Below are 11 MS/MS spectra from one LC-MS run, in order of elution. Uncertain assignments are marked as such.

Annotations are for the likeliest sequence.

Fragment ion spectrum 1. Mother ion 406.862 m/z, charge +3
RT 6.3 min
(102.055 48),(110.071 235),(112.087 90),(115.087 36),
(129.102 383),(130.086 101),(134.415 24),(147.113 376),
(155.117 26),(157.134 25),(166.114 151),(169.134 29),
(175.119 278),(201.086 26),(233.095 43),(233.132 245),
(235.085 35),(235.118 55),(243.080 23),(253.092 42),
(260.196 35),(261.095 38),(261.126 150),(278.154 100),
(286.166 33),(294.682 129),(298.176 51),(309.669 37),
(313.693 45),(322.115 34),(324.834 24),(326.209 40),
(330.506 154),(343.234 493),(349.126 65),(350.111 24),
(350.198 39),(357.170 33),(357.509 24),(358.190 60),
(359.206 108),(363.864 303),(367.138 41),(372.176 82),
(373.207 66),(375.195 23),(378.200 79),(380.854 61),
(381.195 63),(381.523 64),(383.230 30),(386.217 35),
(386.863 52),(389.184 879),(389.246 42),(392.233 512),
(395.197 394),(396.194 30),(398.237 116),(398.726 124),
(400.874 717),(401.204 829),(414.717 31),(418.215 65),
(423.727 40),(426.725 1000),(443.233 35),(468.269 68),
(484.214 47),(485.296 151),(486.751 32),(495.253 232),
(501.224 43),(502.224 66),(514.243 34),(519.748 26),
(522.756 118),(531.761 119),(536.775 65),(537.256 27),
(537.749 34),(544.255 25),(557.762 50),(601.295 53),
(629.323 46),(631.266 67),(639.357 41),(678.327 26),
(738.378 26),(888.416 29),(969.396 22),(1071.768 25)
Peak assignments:
175.12 y(1)
375.20 y(3)
309.67 y(5)^2+
378.20 y(6)^2+
426.73 y(7)^2+
495.25 y(8)^2+
330.51 y(8)^3+
367.14 b(3)
418.22 y(7)-NH3^2+
544.26 y(9)-NH3^2+
349.13 b(3)-H2O
350.11 b(3)-NH3
102.06 imm(E)
110.07 imm(H)
112.09 imm(R-NH3)
Top hit: NDHPHSRAER
Est. probability: 90%
Elemental formula: C48H75N21O17
Monoisotopic mass: 1217.5650 Da
Backbone bonds with an ion: 6 of 9
Residues the ladder does not order: N1-D2, S6-R7, A8-E9

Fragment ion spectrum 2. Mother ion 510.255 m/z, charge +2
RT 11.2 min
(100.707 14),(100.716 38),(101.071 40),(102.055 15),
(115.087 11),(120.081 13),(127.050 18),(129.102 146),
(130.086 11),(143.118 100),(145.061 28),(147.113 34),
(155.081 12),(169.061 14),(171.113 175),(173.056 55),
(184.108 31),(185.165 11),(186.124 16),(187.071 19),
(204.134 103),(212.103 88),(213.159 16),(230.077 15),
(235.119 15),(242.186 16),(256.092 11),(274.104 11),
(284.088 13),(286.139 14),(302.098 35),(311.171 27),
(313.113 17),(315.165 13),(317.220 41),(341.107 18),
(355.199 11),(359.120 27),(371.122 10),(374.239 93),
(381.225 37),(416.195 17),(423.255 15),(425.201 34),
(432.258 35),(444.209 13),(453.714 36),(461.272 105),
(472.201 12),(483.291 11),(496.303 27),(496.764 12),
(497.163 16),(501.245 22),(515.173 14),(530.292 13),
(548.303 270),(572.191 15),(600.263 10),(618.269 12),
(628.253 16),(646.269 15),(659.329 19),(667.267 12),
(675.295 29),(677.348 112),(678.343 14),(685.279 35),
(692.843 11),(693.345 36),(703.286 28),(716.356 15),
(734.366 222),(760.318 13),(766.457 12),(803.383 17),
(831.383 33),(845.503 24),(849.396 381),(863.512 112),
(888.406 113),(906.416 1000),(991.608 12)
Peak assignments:
317.22 y(3)
374.24 y(4)
461.27 y(5)
548.30 y(6)
677.35 y(7)
173.06 b(2)
472.20 b(4)
646.27 b(6)
703.29 b(7)
831.38 b(8)
416.20 b(8)^2+
171.11 y(2)-H2O
530.29 y(6)-H2O
659.33 y(7)-H2O
628.25 b(6)-H2O
685.28 b(7)-H2O
145.06 a(2)
315.17 a(3)
444.21 a(4)
618.27 a(6)
675.30 a(7)
803.38 a(8)
501.25 precursor-H2O^2+
102.06 imm(E)
143.12 imm(K(ac))
Top hit: DGK(ac)ESSGKAV
Est. probability: 98%
Elemental formula: C41H70N12O18
Monoisotopic mass: 1018.4931 Da
Backbone bonds with an ion: 7 of 9
Residues the ladder does not order: D1-G2, A9-V10

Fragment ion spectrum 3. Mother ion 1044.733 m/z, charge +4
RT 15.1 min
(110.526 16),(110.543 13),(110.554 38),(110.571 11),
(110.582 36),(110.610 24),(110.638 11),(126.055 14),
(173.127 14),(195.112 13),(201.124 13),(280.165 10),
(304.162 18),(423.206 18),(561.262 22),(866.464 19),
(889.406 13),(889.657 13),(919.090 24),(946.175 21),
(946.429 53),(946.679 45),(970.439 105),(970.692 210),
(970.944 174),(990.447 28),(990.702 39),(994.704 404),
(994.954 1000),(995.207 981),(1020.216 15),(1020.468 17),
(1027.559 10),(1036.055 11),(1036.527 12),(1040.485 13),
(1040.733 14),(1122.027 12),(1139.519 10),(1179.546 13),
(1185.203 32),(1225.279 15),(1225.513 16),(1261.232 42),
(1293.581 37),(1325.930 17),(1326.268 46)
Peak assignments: nothing assigned
Top hit: unknown

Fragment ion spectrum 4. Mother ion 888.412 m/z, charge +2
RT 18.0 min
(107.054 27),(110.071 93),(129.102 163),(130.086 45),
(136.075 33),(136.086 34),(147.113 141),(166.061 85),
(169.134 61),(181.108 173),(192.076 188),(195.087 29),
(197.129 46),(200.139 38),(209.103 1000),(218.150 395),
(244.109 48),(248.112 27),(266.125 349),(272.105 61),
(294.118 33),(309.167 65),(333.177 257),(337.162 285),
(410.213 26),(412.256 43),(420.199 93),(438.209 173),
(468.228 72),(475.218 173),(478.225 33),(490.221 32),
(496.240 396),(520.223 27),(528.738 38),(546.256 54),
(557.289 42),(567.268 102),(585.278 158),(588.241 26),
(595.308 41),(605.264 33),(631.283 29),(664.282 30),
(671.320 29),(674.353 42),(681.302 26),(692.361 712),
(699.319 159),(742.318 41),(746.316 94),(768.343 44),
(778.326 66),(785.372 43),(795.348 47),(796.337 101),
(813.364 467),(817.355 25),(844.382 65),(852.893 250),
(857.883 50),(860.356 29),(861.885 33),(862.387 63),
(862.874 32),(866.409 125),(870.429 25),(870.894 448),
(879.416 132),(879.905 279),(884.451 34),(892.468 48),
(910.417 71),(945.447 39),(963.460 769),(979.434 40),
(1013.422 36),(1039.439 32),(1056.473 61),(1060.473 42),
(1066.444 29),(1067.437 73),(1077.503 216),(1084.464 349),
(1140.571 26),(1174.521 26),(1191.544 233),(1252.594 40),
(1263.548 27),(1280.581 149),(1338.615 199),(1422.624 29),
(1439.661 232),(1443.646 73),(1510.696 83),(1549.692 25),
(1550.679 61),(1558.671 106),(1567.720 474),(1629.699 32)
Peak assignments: nothing assigned
Top hit: unknown

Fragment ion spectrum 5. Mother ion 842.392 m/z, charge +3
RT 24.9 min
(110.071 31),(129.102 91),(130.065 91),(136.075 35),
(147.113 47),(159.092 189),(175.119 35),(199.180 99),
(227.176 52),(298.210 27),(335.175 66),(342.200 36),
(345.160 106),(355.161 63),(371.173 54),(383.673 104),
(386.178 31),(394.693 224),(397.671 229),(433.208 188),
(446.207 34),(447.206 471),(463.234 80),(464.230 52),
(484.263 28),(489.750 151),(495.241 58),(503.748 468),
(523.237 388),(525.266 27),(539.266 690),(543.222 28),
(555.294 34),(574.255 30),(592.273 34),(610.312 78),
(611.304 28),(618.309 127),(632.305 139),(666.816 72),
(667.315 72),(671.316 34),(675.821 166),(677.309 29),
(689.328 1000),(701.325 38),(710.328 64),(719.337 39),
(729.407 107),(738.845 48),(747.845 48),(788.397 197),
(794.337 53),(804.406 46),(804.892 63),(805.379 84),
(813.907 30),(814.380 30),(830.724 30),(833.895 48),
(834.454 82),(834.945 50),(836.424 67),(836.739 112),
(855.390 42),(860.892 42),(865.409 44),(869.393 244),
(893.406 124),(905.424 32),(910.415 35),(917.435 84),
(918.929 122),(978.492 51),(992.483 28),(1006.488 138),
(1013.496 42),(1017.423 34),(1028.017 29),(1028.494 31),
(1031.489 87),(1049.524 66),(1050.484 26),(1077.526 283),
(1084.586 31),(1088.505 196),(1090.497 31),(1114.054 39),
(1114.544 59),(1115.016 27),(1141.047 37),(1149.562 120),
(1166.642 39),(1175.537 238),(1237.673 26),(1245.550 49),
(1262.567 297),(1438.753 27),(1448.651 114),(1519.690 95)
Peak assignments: nothing assigned
Top hit: unassigned

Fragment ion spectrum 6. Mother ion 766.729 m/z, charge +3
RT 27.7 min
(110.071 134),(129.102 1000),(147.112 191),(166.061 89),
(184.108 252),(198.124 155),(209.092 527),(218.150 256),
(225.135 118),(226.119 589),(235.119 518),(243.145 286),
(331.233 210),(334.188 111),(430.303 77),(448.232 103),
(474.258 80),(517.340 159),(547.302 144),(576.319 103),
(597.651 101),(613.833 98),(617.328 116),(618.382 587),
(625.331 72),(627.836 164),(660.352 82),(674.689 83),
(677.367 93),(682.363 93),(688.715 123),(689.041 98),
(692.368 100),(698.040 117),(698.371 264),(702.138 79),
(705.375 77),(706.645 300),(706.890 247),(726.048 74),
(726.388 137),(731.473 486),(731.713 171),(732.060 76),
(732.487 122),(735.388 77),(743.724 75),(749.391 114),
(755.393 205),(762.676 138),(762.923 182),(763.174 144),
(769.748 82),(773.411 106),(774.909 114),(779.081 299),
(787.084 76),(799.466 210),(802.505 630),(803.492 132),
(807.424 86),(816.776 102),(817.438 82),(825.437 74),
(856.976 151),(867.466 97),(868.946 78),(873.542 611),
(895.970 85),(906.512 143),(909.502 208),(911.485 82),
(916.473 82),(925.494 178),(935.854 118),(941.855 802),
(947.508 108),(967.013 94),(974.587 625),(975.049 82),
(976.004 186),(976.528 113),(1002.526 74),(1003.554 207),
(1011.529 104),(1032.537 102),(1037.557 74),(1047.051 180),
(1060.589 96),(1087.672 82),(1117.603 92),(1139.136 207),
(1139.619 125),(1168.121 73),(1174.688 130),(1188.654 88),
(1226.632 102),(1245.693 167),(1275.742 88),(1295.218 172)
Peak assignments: nothing assigned
Top hit: unknown
Several fragments fit a peptide of similar m/z: NKPHVNVGTIGHVDHGKTSLTAAITSVLAK (4+, m/z 767.18): y(1) 147.11, y(2) 218.15, b(2) 243.15, y(3) 331.23, y(4) 430.30, y(6) 618.38, y(8) 802.51, y(9) 873.54, b(9) 947.51, y(10) 974.59, b(10) 1060.59, y(11) 1087.67

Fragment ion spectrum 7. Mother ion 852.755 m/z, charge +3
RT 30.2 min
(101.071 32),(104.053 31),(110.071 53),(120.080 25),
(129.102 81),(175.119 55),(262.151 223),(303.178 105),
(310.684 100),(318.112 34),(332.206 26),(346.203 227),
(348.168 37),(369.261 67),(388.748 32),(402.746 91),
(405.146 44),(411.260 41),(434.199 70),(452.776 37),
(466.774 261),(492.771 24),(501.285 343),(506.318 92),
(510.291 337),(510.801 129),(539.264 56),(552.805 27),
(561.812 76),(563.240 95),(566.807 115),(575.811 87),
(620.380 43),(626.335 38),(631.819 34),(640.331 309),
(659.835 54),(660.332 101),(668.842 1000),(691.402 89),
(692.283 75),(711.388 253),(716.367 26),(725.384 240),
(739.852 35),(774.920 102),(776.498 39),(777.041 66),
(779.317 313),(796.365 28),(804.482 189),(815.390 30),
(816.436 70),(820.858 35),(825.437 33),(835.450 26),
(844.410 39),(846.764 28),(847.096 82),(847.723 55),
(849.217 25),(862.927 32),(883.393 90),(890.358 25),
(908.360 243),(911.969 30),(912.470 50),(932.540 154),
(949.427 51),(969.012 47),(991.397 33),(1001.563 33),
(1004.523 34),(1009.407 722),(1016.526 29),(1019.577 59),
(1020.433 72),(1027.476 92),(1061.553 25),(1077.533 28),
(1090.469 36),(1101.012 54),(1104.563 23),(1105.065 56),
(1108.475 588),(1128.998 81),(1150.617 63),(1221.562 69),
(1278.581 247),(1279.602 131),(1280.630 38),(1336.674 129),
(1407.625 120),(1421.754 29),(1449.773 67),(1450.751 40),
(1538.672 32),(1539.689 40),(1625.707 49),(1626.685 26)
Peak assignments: nothing assigned
Top hit: no confident match

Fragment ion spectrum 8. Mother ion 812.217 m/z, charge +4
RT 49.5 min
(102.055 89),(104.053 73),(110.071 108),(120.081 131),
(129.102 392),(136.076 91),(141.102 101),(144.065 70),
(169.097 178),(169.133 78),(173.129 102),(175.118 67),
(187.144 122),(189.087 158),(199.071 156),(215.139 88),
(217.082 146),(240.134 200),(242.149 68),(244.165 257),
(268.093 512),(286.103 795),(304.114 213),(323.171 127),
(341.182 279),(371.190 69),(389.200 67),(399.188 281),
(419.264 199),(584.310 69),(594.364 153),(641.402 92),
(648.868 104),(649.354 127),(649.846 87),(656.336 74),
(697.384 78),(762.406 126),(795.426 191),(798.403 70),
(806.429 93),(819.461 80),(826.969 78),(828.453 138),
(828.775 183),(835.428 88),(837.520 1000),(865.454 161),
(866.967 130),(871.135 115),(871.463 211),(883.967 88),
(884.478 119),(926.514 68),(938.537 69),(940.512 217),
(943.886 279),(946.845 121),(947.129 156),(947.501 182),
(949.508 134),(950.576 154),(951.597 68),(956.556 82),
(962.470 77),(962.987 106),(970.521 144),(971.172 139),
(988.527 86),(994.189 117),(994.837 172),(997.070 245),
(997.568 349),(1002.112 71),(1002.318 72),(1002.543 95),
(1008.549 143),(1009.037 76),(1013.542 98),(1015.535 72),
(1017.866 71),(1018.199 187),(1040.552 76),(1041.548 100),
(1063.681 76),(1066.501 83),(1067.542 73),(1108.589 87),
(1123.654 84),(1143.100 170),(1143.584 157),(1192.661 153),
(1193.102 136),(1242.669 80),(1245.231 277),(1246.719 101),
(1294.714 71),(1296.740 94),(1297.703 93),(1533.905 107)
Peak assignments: nothing assigned
Top hit: not identified

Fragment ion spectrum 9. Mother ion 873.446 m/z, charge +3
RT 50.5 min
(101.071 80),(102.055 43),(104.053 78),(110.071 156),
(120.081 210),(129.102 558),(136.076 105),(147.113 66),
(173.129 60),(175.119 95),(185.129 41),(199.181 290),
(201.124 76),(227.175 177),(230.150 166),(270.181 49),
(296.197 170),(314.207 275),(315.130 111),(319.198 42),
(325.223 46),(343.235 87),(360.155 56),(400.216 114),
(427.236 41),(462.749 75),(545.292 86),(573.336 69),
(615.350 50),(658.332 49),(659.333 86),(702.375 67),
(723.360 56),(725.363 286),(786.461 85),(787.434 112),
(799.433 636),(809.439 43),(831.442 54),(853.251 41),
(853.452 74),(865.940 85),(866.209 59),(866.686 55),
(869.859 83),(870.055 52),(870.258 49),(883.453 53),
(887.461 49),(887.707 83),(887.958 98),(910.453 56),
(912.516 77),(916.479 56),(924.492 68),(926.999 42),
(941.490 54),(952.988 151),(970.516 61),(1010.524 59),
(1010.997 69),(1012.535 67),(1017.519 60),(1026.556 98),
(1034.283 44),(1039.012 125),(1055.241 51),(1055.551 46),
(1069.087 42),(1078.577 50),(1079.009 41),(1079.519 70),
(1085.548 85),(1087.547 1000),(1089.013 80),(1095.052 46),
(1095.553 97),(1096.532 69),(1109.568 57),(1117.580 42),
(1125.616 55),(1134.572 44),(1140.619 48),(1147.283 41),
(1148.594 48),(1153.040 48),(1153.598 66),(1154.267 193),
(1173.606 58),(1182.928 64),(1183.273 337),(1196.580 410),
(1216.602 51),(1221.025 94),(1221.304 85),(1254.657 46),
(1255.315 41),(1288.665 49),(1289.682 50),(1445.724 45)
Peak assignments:
175.12 y(1)
786.46 y(6)
952.99 y(16)^2+
1039.01 y(18)^2+
1087.55 y(19)^2+
1196.58 y(21)^2+
227.18 b(2)
314.21 b(3)
296.20 b(3)-H2O
427.24 b(4)-H2O
199.18 a(2)
102.06 imm(E)
104.05 imm(M)
120.08 imm(F)
Top hit: LISMPGDAEEAEFIITDIENVRR
Est. probability: 90%
Elemental formula: C113H184N30O39S
Monoisotopic mass: 2617.3058 Da
Backbone bonds with an ion: 7 of 22
Residues the ladder does not order: G6-D7, A8-D17, I18-R22

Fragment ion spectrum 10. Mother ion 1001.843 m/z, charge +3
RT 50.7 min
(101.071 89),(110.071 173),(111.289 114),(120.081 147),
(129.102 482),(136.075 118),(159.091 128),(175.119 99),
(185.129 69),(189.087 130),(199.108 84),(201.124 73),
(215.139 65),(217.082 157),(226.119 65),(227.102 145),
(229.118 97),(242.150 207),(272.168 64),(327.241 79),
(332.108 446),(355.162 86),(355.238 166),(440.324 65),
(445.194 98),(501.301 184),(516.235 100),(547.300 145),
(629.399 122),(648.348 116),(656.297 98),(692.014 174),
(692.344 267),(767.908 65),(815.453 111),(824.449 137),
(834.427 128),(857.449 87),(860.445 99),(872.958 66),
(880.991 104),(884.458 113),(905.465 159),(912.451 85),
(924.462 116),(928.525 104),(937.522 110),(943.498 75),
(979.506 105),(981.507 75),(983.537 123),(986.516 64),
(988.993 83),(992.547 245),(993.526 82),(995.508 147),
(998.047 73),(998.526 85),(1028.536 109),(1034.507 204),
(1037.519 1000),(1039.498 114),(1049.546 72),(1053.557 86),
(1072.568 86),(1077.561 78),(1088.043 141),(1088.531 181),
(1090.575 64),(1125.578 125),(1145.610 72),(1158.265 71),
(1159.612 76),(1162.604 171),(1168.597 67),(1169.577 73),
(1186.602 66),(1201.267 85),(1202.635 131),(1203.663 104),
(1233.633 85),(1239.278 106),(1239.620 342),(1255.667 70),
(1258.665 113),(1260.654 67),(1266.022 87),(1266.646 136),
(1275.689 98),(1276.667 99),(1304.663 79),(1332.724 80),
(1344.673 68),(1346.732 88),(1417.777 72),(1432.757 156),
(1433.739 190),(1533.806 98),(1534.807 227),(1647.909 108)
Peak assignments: nothing assigned
Top hit: not identified

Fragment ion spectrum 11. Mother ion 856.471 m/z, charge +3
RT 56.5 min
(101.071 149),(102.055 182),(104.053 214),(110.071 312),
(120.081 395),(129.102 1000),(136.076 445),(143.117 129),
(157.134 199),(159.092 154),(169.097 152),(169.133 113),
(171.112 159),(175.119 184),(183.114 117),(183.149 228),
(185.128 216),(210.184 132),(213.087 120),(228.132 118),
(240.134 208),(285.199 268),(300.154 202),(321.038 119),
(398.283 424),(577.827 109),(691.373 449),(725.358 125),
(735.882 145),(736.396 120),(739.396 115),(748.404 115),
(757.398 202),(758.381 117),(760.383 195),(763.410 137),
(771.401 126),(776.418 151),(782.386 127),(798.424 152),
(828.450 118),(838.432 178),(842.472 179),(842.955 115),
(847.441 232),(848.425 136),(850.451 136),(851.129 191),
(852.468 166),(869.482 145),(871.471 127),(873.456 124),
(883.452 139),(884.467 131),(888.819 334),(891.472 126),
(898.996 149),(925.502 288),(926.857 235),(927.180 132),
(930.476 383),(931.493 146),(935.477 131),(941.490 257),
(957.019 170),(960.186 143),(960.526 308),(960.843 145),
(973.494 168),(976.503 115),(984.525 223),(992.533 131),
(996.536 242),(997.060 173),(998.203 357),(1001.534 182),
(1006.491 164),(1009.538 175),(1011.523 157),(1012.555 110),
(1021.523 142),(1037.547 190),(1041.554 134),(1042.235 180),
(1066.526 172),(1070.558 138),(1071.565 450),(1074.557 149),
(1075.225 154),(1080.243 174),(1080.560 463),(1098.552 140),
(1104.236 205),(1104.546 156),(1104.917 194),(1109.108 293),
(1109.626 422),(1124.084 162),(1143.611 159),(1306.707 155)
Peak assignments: nothing assigned
Top hit: unassigned

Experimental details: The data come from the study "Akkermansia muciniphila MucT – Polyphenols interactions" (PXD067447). The biological source of the sample is Akkermansia muciniphila ATCC BAA-835. Conditions of this sample: strain: MucT (ATCC BAA-835); material: cells; medium: basal medium; treatment: vehicle control; time: 21 h. The proteins were cleaved with trypsin. MS instrument: Orbitrap Exploris 480 | fragmentation: HCD.